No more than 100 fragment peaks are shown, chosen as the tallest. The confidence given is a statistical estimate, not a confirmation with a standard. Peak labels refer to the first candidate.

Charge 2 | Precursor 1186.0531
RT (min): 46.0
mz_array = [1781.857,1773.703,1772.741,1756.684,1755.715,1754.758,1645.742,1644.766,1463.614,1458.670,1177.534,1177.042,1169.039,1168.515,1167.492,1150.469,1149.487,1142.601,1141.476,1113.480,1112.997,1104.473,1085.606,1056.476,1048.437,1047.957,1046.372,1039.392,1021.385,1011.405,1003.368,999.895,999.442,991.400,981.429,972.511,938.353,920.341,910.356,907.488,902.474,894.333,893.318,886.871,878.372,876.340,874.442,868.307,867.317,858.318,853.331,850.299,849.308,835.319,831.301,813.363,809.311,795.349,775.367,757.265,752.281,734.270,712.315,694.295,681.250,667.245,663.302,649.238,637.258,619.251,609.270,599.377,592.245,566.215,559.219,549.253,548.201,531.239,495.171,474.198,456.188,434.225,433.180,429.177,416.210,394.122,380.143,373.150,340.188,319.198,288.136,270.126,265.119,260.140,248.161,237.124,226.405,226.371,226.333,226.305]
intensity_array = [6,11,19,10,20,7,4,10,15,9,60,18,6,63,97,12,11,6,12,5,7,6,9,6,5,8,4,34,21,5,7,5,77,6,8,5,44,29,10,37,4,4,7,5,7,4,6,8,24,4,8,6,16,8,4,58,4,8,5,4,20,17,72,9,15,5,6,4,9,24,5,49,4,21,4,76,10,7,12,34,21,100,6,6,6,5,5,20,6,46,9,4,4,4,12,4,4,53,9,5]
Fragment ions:
599.377: y5
902.474: y8
1458.670: y12
1644.766: y14
1781.857: y15
1772.741: b15
886.871: b15²⁺
1056.476: b18²⁺
1112.997: b19²⁺
999.442: y17-H2O²⁺
1754.758: b15-H2O
1755.715: b15-NH3
878.372: b15-NH3²⁺
991.400: b17-NH3²⁺
1047.957: b18-NH3²⁺
1104.473: b19-NH3²⁺
1177.042: precursor-H2O²⁺
1177.534: precursor-NH3²⁺
ID: QLNSFHSVMC(cam)QHGMDPELIK [0.90]
PTMs: carbamidomethylation on C10
Monoisotopic mass: 2370.0919 Da
Measured neutral mass: 2370.092 Da
Order not shown by the fragments: Q1-F5, S7-V8, M9-H12, G13-D15, P16-L18

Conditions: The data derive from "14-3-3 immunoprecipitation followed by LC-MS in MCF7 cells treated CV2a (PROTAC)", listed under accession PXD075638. The sample was sourced from Homo sapiens. Conditions of this sample: strain: MCF7; material: cells; extract: pan-14-3-3 immunoprecipitation. The protease here was trypsin. The mass spectrometer used was Orbitrap Exploris 480, with HCD as the fragmentation method.